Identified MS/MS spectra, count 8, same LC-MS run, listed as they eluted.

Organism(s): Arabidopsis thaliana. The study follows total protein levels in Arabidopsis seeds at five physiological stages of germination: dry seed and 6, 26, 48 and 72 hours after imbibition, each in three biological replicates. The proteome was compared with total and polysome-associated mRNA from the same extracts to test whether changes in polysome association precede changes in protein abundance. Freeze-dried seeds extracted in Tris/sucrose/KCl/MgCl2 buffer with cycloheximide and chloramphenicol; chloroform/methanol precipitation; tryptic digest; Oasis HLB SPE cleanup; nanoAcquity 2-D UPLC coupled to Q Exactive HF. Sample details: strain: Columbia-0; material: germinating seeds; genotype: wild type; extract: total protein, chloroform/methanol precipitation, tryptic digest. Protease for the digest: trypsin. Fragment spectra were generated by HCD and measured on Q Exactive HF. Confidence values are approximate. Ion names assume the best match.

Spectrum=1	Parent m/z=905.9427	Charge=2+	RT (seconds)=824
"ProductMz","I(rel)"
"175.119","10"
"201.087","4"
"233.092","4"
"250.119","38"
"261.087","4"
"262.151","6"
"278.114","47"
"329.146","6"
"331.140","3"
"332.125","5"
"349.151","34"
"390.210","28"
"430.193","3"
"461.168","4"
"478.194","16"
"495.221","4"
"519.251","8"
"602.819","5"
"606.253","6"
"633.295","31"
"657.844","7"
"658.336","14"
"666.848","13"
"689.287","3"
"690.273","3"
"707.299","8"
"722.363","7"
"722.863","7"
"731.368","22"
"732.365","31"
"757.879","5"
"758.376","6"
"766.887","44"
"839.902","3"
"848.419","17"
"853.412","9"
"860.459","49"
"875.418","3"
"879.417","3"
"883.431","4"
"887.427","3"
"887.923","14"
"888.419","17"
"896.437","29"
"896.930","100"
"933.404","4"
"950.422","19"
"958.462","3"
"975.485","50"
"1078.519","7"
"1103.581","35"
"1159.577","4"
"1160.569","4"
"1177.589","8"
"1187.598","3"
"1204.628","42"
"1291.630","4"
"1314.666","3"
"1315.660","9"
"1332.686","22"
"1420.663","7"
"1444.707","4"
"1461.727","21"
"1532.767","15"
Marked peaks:
* 175.119 = y1
* 201.087 = internal AE
* 250.119 = a2
* 261.087 = b2-17
* 262.151 = y2
* 278.114 = b2
* 329.146 = internal AEQ
* 331.140 = b3-18
* 332.125 = b3-17
* 349.151 = b3
* 390.210 = y4
* 430.193 = internal AEQT
* 461.168 = b4-17
* 478.194 = b4
* 519.251 = y5
* 602.819 = y11(2+)
* 606.253 = b5
* 633.295 = y6
* 657.844 = y12-18(2+)
* 658.336 = y12-17(2+)
* 666.848 = y12(2+)
* 689.287 = b6-18
* 690.273 = b6-17
* 707.299 = b6
* 722.363 = y13-18(2+)
* 722.863 = y13-18(2+) M+1
* 731.368 = y13(2+)
* 732.365 = y7
* 757.879 = y14-18(2+)
* 758.376 = y14-17(2+)
* 766.887 = y14(2+)
* 839.902 = y15-17(2+)
* 848.419 = y15(2+)
* 860.459 = y8
* 896.437 = precursor-18(2+)
* 896.930 = precursor-17(2+)
* 933.404 = b8-17
* 950.422 = b8
* 958.462 = y9-17
* 975.485 = y9
* 1078.519 = b9
* 1103.581 = y10
* 1159.577 = b10-18
* 1160.569 = b10-17
* 1177.589 = b10
* 1187.598 = y11-17
* 1204.628 = y11
* 1291.630 = b11
* 1314.666 = y12-18
* 1315.660 = y12-17
* 1332.686 = y12
* 1420.663 = b12
* 1444.707 = y13-17
* 1461.727 = y13
* 1532.767 = y14
Ranked matches:
1. NYAEQTKDKVNEGASR at M+1 (0.99)

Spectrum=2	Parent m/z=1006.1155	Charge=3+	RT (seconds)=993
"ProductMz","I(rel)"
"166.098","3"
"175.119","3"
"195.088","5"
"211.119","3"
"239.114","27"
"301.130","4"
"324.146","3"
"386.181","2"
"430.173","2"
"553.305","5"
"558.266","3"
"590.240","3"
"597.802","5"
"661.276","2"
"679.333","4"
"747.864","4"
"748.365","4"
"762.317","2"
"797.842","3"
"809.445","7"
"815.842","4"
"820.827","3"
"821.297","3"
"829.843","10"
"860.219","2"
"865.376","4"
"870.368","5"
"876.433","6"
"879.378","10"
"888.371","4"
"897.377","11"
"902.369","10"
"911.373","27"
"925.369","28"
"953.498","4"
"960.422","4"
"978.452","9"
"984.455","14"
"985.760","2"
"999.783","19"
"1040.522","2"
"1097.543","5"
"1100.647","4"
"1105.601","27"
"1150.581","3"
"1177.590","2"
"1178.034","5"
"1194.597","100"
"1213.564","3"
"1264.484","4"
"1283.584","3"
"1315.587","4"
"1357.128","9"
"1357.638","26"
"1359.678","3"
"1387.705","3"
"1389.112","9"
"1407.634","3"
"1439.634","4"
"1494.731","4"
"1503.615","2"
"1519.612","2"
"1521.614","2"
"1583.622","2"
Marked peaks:
* 175.119 = y1
* 211.119 = a2
* 239.114 = b2
* 301.130 = internal HY
* 386.181 = b3
* 430.173 = internal EHY
* 558.266 = internal KEHY
* 590.240 = b5
* 597.802 = y12(2+)
* 661.276 = b6
* 679.333 = y13(2+)
* 747.864 = y14(2+)
* 748.365 = y14(2+) M+1
* 762.317 = b7
* 829.843 = b14(2+)
* 876.433 = y16(2+)
* 902.369 = b15-18(2+)
* 911.373 = b15(2+)
* 953.498 = y9
* 999.783 = precursor-18(3+)
* 1040.522 = y10
* 1097.543 = y11
* 1178.034 = y21(2+)
* 1194.597 = y12
* 1213.564 = y22(2+)
* 1264.484 = b11
* 1283.584 = y24-64(2+)
* 1315.587 = y24(2+)
* 1389.112 = y25(2+)
* 1407.634 = y26-64(2+)
* 1439.634 = y26(2+)
* 1494.731 = y14
* 1503.615 = b13-18
* 1521.614 = b13
Ranked matches:
1. HTFGM(+15.99)ATEEEDKEHYPGSTTTTTATTR at M+1 (0.99)

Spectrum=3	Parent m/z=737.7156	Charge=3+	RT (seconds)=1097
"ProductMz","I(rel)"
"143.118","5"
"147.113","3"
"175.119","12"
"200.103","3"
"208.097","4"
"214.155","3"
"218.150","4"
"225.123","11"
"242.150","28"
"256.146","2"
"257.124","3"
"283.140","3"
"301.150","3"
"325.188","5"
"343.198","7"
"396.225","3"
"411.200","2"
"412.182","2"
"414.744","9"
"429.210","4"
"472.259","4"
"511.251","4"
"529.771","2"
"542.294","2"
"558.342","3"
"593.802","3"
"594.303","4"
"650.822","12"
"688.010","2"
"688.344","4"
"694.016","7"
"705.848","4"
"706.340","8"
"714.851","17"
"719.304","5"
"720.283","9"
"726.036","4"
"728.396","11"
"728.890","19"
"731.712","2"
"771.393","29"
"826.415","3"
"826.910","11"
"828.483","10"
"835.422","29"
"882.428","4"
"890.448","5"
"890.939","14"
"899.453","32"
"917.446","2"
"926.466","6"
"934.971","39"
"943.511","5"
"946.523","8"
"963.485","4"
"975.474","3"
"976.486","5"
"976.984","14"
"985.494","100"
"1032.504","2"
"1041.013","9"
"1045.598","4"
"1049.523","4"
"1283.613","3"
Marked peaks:
* 175.119 = y1
* 200.103 = internal AQ
* 214.155 = a2
* 225.123 = b2-17
* 242.150 = b2
* 257.124 = internal QQ
* 283.140 = internal QTA-18
* 301.150 = internal QTA
* 325.188 = b3-18
* 343.198 = b3
* 396.225 = b4-18
* 414.744 = y7(2+)
* 429.210 = internal QTAQ
* 472.259 = y8(2+)
* 529.771 = y9(2+)
* 542.294 = b5
* 558.342 = y5
* 593.802 = y10(2+)
* 594.303 = y10(2+) M+1
* 650.822 = y11(2+)
* 705.848 = y12-18(2+)
* 706.340 = y12-17(2+)
* 714.851 = y12(2+)
* 731.712 = precursor-18(3+)
* 771.393 = y13(2+)
* 826.415 = y14-18(2+)
* 826.910 = y14-17(2+)
* 828.483 = y7
* 835.422 = y14(2+)
* 890.448 = y15-18(2+)
* 890.939 = y15-17(2+)
* 899.453 = y15(2+)
* 934.971 = y16(2+)
* 943.511 = y8
* 976.486 = y17-18(2+)
* 976.984 = y17-17(2+)
* 985.494 = y17(2+)
* 1041.013 = y18-17(2+)
* 1049.523 = y18(2+)
* 1283.613 = y11-17
Ranked matches:
1. LQTAQQLQNQDDNRGNIVR (0.99)

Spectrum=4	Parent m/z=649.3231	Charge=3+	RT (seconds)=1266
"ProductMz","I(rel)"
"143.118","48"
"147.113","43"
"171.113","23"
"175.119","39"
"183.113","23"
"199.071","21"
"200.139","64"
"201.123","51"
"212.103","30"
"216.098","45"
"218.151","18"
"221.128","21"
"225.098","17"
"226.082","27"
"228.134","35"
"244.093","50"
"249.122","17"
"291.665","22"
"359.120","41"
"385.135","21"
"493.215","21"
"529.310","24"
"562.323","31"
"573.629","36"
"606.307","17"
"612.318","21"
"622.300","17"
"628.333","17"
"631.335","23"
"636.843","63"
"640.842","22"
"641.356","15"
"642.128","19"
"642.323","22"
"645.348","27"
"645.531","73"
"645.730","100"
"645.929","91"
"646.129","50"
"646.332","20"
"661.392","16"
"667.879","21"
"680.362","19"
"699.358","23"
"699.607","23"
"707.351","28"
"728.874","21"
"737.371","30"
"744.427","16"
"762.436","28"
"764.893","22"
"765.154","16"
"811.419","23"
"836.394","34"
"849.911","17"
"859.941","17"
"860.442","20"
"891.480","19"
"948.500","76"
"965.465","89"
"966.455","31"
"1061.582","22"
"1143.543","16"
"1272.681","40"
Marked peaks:
* 147.113 = y1
* 200.139 = y2-18
* 201.123 = y2-17
* 216.098 = a2
* 218.151 = y2
* 226.082 = b2-18
* 244.093 = b2
* 359.120 = b3
* 562.323 = y5
* 628.333 = y12-17(2+)
* 636.843 = y12(2+)
* 661.392 = y6
* 680.362 = y13(2+)
* 728.874 = y14-17(2+)
* 744.427 = y7-18
* 762.436 = y7
* 891.480 = y8
* 948.500 = y9
* 1061.582 = y10
* 1272.681 = y12
Ranked matches:
1. NEDINSPNLGETVSEKAK at M+1 (0.98)

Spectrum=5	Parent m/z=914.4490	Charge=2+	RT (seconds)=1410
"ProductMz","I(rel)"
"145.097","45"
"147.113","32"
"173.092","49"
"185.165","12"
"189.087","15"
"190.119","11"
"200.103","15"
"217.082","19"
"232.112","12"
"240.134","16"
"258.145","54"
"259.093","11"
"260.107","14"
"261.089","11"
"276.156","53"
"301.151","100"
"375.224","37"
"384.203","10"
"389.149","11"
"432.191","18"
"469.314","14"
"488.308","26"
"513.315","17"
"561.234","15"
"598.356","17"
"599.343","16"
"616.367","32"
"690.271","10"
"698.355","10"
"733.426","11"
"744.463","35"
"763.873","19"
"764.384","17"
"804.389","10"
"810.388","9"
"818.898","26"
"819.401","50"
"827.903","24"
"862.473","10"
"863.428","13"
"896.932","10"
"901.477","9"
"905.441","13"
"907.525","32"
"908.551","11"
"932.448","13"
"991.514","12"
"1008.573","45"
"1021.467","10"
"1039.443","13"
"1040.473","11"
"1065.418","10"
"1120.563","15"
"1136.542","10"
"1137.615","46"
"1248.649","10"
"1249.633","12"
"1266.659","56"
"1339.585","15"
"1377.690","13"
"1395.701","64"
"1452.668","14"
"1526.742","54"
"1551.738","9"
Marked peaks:
* 145.097 = a2
* 147.113 = y1
* 173.092 = b2
* 200.103 = internal AQ
* 232.112 = internal QM-28
* 258.145 = y2-18
* 259.093 = internal EE
* 260.107 = internal QM
* 261.089 = internal ME
* 276.156 = y2
* 301.151 = b3
* 375.224 = y3
* 389.149 = internal QME
* 432.191 = b4
* 469.314 = internal KQLV
* 488.308 = y4
* 561.234 = b5
* 598.356 = y5-18
* 599.343 = y5-17
* 616.367 = y5
* 690.271 = b6
* 698.355 = y11(2+)
* 744.463 = y6
* 763.873 = y12(2+)
* 818.898 = y13-18(2+)
* 819.401 = y13-18(2+) M+1
* 827.903 = y13(2+)
* 863.428 = y14(2+)
* 905.441 = precursor-17(2+)
* 907.525 = y7
* 1008.573 = y8
* 1065.418 = b9-18
* 1137.615 = y9
* 1248.649 = y10-18
* 1249.633 = y10-17
* 1266.659 = y10
* 1339.585 = b11
* 1377.690 = y11-18
* 1395.701 = y11
* 1452.668 = b12
* 1526.742 = y12
* 1551.738 = b13
Ranked matches:
1. TAQMEEETYKQLVEK at M+1 (0.99)

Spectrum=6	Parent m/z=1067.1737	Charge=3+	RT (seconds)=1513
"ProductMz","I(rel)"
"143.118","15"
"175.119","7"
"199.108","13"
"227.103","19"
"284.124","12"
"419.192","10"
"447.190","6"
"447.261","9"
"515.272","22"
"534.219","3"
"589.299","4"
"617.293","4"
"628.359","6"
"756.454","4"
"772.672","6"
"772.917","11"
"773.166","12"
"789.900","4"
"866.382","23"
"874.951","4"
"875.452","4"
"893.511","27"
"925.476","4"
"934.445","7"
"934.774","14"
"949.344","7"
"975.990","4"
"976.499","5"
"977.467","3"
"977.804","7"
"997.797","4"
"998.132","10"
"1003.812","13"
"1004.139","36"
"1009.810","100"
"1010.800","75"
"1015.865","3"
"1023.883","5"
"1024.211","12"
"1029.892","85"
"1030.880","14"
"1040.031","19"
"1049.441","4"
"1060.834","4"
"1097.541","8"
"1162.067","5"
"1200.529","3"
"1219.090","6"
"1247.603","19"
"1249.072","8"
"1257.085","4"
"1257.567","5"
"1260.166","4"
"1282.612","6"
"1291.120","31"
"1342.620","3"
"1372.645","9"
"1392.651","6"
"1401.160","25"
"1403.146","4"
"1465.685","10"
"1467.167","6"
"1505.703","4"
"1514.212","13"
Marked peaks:
* 143.118 = a2
* 175.119 = y1
* 284.124 = internal PEG
* 447.190 = internal PEGY
* 447.261 = y7(2+)
* 515.272 = y4
* 534.219 = internal PEGYS
* 589.299 = a6
* 617.293 = b6
* 628.359 = y5
* 756.454 = y6
* 789.900 = y13(2+)
* 874.951 = y15(2+)
* 875.452 = y15(2+) M+1
* 893.511 = y7
* 925.476 = y16(2+)
* 975.990 = y17(2+)
* 976.499 = y17(2+) M+1
* 1009.810 = y27(3+)
* 1040.031 = y18(2+)
* 1060.834 = precursor-17(3+)
* 1097.541 = y19(2+)
* 1162.067 = y20(2+)
* 1219.090 = y21(2+)
* 1247.603 = y22(2+)
* 1282.612 = y23-17(2+)
* 1291.120 = y23(2+)
* 1372.645 = y24(2+)
* 1392.651 = y25-17(2+)
* 1401.160 = y25(2+)
* 1465.685 = y26(2+)
* 1505.703 = y27-17(2+)
* 1514.212 = y27(2+)
Ranked matches:
1. GLPEGYSGNEDQTTGIREGNNDHKIPGWR at M+2 (0.99)

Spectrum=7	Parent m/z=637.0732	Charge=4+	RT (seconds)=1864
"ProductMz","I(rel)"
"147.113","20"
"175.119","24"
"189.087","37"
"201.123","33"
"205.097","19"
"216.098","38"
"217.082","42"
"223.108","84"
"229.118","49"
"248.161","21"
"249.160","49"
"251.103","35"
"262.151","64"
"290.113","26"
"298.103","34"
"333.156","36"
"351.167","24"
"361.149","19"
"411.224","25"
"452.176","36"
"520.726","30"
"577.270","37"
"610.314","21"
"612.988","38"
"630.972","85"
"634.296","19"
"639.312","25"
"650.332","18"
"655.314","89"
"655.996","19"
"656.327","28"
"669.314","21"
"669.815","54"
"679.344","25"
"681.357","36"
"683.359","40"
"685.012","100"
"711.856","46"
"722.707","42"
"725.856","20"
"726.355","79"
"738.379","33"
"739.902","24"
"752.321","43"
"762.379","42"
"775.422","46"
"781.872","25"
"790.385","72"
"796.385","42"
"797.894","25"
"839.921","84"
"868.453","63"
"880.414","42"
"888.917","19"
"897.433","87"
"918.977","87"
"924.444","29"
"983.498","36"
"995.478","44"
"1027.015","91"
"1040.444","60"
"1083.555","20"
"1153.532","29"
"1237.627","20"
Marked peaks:
* 147.113 = y1
* 216.098 = b3
* 248.161 = y2
* 361.149 = b4-18
* 411.224 = y3
* 610.314 = y5
* 612.988 = y17(3+)
* 655.996 = y18(3+)
* 656.327 = y18(3+) M+1
* 681.357 = y6
* 683.359 = y12(2+)
* 685.012 = y19(3+)
* 722.707 = y20(3+)
* 739.902 = y13(2+)
* 775.422 = y14(2+)
* 796.385 = y7
* 868.453 = y16(2+)
* 918.977 = y17(2+)
* 924.444 = y8
* 983.498 = y18(2+)
* 995.478 = y9
* 1027.015 = y19(2+)
* 1083.555 = y20(2+)
* 1237.627 = y11
Ranked matches:
1. AGSYLSETGEAIKNKAQDAAQYTK at M+1 (0.99)

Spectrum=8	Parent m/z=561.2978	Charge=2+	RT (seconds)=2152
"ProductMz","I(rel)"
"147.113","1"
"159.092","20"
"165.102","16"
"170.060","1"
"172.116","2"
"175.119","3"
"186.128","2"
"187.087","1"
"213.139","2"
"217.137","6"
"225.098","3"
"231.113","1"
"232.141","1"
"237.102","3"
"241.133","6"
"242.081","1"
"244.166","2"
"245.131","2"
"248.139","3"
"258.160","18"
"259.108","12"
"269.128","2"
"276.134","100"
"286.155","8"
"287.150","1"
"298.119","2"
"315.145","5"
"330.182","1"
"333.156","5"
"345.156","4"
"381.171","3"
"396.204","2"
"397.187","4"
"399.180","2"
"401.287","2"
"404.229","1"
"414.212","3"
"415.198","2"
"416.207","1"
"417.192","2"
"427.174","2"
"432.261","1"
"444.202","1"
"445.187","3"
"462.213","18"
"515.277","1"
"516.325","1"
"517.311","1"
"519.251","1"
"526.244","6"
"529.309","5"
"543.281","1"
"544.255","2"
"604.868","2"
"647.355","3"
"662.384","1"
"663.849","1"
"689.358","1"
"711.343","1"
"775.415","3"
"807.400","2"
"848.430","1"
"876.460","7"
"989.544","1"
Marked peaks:
* 175.119 = y1
* 217.137 = a2
* 245.131 = b2
* 401.287 = y3
* 647.355 = y5
* 775.415 = y6
* 876.460 = y7
* 989.544 = y8
Ranked matches:
1. MLTQMDLLR at M+1 (0.90)